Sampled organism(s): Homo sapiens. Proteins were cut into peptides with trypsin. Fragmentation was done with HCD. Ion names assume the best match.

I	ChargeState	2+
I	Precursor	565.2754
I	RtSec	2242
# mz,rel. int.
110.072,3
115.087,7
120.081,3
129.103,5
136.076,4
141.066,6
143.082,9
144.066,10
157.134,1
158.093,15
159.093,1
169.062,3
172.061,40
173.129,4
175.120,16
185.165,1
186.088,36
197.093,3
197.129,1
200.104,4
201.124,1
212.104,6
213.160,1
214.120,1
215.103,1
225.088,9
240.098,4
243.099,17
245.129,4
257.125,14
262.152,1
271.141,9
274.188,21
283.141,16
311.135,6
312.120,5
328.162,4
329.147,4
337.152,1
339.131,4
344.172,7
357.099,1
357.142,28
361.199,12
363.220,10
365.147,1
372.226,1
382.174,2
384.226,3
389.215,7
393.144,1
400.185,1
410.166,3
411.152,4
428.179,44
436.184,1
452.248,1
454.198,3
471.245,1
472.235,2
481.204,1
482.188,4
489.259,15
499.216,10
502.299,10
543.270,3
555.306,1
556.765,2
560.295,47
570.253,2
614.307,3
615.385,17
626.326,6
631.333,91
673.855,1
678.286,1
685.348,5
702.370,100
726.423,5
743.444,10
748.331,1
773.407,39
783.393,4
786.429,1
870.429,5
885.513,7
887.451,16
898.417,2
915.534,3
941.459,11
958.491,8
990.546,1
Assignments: y1 +R (175.120) | y2 +W (361.199) | y3 +Q (489.259) | y4 +A (560.295) | y5 +A (631.333) | y6 +A (702.370) | y7 +A (773.407) | y8 +N (887.451) | y9 +A (958.491) | b1 +[+42.0106]-E (172.061) | b2 +A (243.099) | b3 +N (357.142) | b4 +A (428.179) | b5 +A (499.216) | b6 +A (570.253) | y1-NH3 (158.093) | y2-NH3 (344.172) | y3-H2O (471.245) | y3-NH3 (472.235) | y4-NH3 (543.270) | y5-NH3 (614.307) | y6-NH3 (685.348) | y8-NH3 (870.429) | y9-NH3 (941.459) | b2-H2O (225.088) | b3-H2O (339.131) | b4-H2O (410.166) | b4-NH3 (411.152) | b5-H2O (481.204) | b5-NH3 (482.188) | a1 (144.066) | a2 (215.103) | a3 (329.147) | a4 (400.185) | precursor-NH3++ (556.765) | internal AA-CO (115.087) | internal AA (143.082) | internal AN (186.088) | internal AQ (200.104) | internal AAA (214.120) | internal ANA (257.125) | internal AAQ (271.141) | internal ANAA (328.162) | imm W (159.093)
Putative peptide: [+42.0106]-EANAAAAQWR
Conf.: 99%
Close rivals: none in contention
Chemical formula: C48H72N16O16
Calculated mass: 1128.5312 Da
Explained intensity: 76%
Bond coverage: 9 of 9
Taxon: Homo sapiens
Precursor neutral mass: 1128.536 Da
Stretches of unproven order: none